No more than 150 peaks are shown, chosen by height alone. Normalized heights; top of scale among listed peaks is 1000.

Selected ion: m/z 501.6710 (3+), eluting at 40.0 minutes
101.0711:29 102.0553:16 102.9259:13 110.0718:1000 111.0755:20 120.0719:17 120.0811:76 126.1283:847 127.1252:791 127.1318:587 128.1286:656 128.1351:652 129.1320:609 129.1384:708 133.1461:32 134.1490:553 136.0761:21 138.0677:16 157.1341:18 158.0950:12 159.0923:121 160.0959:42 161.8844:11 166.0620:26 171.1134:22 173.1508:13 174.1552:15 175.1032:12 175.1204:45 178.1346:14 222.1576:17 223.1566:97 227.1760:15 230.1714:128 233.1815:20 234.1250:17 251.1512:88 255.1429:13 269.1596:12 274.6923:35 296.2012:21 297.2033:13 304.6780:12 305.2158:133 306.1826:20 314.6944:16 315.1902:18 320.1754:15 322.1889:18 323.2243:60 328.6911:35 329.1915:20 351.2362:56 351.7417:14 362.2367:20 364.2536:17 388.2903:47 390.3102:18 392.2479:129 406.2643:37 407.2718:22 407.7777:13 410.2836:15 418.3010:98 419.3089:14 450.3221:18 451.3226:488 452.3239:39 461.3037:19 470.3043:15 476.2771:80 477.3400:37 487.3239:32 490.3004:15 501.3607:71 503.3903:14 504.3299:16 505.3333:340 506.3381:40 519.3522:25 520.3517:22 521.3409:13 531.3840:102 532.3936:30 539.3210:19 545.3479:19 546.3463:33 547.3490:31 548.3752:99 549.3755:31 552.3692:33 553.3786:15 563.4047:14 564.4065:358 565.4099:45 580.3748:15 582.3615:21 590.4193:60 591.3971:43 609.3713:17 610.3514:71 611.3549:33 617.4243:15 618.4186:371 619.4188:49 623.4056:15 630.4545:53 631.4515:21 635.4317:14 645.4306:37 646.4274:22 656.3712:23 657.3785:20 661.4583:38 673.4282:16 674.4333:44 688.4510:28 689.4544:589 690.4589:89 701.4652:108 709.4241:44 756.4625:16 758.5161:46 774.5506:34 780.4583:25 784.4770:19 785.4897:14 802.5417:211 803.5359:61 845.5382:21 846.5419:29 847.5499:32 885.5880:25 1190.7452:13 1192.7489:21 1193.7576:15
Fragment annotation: [(451.3226, "y1 +K[+304.2071]"), (564.4065, "y2 +L"), (701.4652, "y3 +H"), (351.2362, "y3²⁺"), (885.5880, "y5 +AL"), (392.2479, "b1 +[+304.2071]-S"), (505.3333, "b2 +L"), (618.4186, "b3 +I"), (689.4544, "b4 +A"), (802.5417, "b5 +L"), (470.3043, "b6²⁺ +H"), (487.3239, "b2-H2O"), (364.2536, "a1"), (477.3400, "a2"), (590.4193, "a3"), (661.4583, "a4"), (223.1566, "internal-LH-CO"), (227.1760, "internal-LI"), (251.1512, "internal-LH"), (322.1889, "internal-ALH"), (110.0718, "imm. H"), (305.2158, "tag ion"), (126.1283, "reporter ion"), (127.1252, "reporter ion"), (127.1318, "reporter ion"), (128.1286, "reporter ion"), (128.1351, "reporter ion"), (129.1320, "reporter ion"), (129.1384, "reporter ion"), (133.1461, "reporter ion"), (134.1490, "reporter ion"), (111.0755, "imm. H iso1"), (351.7417, "y3²⁺ iso1"), (452.3239, "y1 iso1"), (506.3381, "b2 iso1"), (565.4099, "y2 iso1"), (619.4188, "b3 iso1"), (690.4589, "b4 iso1")]
Top hit: [+304.2071]-SLIALHLK[+304.2071], 99%
Chemical formula: C58[13C]14H125N13[15N]4O16; Calculated mass: 1501.9841 Da; Cleavages seen: 7 of 7; Source protein: Leucine-rich repeat and immunoglobulin-like domain-containing nogo receptor-interacting protein 2 (Lingo2, Q3URE9); Precursor neutral mass: 1501.991 Da; Residues whose order the peaks leave open: none

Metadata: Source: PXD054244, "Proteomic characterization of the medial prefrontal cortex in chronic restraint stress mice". Sample species: Mus musculus. The protease here was trypsin. The measurements were made on Orbitrap Fusion Lumos.